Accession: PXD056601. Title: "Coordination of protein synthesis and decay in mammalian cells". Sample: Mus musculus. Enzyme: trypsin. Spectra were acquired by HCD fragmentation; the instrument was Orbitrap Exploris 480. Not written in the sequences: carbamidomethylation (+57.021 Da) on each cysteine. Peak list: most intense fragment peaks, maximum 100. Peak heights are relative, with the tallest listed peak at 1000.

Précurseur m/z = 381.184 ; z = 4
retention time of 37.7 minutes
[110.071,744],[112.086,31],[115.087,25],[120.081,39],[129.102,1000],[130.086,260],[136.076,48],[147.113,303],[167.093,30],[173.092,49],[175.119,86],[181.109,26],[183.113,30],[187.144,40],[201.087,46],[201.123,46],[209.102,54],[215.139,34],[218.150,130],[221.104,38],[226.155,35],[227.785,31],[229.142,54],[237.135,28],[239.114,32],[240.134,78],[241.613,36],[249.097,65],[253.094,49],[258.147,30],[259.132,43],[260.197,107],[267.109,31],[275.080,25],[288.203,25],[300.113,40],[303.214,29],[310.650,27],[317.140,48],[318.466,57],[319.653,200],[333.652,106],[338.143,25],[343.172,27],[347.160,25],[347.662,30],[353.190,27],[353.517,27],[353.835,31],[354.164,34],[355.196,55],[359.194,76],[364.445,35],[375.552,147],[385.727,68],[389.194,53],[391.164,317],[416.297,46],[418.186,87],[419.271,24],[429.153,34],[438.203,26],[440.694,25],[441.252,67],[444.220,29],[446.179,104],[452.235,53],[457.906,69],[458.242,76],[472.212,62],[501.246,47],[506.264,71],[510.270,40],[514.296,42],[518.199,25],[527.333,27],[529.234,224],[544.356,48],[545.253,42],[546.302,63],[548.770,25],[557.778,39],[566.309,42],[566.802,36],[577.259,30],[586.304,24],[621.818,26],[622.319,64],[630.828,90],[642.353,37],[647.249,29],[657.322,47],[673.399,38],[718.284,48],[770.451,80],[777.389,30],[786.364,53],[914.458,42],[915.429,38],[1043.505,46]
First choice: CREVAENCKDIK (confidence 90%)
Matched intensity: 29% | Cleavages seen: 6 of 11 | Species: Mus musculus | Neutral mass: 1520.707 Da | Order not fixed by the main ion series: C1-R2, A5-E6, N7-D10
Assignments: 147.113 = y1 | 260.197 = y2 | 777.389 = y6 | 389.194 = y6^2 | 317.140 = b2 | 446.179 = b3 | 545.253 = b4 | 129.102 = y1-H2O | 130.086 = y1-NH3 | 300.113 = b2-NH3 | 429.153 = b3-NH3 | 418.186 = a3 | 112.086 = imm. R-NH3